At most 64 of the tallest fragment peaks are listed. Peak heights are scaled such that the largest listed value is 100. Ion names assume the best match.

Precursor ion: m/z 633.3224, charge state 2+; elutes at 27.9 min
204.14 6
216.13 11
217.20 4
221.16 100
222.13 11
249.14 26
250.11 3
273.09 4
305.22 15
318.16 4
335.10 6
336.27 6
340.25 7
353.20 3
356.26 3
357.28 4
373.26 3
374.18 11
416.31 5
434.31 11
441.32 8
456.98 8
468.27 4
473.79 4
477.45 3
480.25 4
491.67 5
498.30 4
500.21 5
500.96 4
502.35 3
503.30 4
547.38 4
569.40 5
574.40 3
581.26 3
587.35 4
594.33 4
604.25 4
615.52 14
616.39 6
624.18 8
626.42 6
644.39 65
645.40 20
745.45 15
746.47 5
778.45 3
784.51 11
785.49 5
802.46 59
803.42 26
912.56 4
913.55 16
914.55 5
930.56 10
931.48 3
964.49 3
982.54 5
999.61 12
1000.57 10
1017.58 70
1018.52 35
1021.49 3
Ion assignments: 204.14: y2, 221.16: a2, 249.14: b2, 305.22: y3, 318.16: b3-H2O, 373.26: y7++, 416.31: y4-H2O, 434.31: y4, 503.30: b5-H2O, 547.38: y5, 594.33: a6, 604.25: b6-H2O, 626.42: y6-H2O, 644.39: y6, 645.40: y6 isotope, 745.45: y7, 746.47: y7 isotope, 784.51: y8-H2O, 802.46: y8, 803.42: y8 isotope, 912.56: y9-H2O, 913.55: y9-NH3, 914.55: y9-NH3 isotope, 930.56: y9, 931.48: y9 isotope, 999.61: y10-H2O, 1017.58: y10, 1018.52: y10 isotope
Match: TFSQGTPLETGK, very high, 99%
Modifications: none | Molecular formula: C55H88N14O20 | Monoisotopic mass: 1264.6299 Da | Backbone bonds with an ion: 9 of 11 | Measured neutral mass: 1264.630 Da | Order not shown by the fragments: T1-F2, G11-K12

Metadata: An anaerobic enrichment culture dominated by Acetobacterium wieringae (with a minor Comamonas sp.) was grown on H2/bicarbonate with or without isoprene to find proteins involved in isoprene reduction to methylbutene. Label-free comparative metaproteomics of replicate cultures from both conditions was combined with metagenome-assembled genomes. Experimental condition: organism: enrichment culture (Acetobacterium wieringae and Comamonas sp.); material: cells; medium: H2/bicarbonate minimal medium; treatment: no isoprene; time: 10 days. Digestion of the proteins employed trypsin. The instrument was Orbitrap Fusion Lumos, and the fragmentation method was HCD. MS2 resolution: low (0.5 m/z tolerance).